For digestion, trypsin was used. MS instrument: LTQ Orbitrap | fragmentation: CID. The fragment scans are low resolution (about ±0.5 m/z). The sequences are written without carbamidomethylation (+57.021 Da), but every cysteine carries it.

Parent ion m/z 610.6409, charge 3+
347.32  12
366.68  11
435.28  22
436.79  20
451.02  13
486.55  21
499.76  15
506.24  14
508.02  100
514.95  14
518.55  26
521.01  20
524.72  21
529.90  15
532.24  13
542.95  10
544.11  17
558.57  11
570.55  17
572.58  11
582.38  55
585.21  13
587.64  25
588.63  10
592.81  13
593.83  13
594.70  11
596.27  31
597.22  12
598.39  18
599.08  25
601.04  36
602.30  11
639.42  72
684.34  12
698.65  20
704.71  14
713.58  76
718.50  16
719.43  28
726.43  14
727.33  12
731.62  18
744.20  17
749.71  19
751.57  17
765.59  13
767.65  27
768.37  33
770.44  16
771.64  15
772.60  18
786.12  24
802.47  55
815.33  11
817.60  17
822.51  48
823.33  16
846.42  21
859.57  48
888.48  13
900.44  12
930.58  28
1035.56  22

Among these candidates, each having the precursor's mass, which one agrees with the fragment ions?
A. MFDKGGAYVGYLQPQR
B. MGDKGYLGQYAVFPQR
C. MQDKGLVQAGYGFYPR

Choose C, MQDKGLVQAGYGFYPR.

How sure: 99%
Marked peaks: 639.42 y(5), 582.38 y(4), 802.47 y(6), 859.57 y(7), 596.27 b(11) 2+, 930.58 y(8), 786.12 y(14) 2+, 435.28 y(3), 486.55 b(9) 2+, 698.65 b(13) 2+, 529.90 y(9) 2+, 514.95 b(10) 2+, 451.02 b(8) 2+, 900.44 b(8)